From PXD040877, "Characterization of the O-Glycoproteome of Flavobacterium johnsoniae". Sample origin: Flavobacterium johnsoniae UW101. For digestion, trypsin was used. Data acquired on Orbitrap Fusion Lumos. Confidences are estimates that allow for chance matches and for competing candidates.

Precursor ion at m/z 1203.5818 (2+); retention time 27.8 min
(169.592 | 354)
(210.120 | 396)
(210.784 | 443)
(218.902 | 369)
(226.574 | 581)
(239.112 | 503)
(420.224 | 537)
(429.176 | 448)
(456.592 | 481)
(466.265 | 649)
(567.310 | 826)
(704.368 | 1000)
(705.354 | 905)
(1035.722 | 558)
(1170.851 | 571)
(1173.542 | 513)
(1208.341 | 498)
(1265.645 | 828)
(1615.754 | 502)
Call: KYQGIDSPHDYGEVLHTGYVK
How sure: 0.90
Mods: none
Molecular formula: C109H160N28O34
Protein match: FAD dependent oxidoreductase (Fjoh_1858, A5FIT3)
Position in protein: 121-141
Protein's organism: Flavobacterium johnsoniae
Residues whose order the peaks leave open: K1-Q3, G4-D6, S7-D10, Y11-L15, G18-K21
What each peak is: 239.11 = HT internal, 420.22 = b3, 466.27 = y4, 567.31 = y5, 704.37 = y6, 705.35 = b6, 1265.65 = y11